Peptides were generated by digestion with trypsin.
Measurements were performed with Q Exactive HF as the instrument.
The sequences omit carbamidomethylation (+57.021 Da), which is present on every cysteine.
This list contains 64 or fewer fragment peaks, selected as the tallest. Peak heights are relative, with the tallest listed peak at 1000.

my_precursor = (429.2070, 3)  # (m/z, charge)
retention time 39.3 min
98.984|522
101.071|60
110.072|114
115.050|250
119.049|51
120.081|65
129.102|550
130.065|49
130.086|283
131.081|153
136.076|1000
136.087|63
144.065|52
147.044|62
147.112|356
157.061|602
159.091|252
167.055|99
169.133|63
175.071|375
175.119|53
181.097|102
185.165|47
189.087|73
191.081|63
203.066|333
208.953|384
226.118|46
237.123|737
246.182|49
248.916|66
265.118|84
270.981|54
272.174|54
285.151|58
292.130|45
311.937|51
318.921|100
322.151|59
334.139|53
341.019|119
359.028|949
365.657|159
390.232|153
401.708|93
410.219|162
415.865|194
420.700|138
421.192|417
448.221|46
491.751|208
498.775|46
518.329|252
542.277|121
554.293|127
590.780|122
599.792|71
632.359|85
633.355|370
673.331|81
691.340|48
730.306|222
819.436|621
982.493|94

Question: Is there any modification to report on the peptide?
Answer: None to report.

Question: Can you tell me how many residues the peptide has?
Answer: Residues: 11.

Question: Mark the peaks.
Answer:
  136.08 Y immonium
  819.44 y7
  129.10 y1-18
  175.07 a2
  633.36 y6
  147.11 y1
  203.07 b2
  130.09 y1-17
  518.33 y5
  159.09 W immonium
  491.75 y8^2
  410.22 y7^2
  390.23 y4
  590.78 y10-18^2
  542.28 y9^2
  982.49 y8
  401.71 y7-17^2
  599.79 y10^2
  246.18 y2

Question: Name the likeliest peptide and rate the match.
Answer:
1. SDTYWDKGSVK: 0.99

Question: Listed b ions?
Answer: b2.

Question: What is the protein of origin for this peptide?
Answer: Dipeptide ABC transporter (Dipeptide-binding lipoprotein) (BATR1942_04165, A0ABM5LVM4), residues 235 to 245.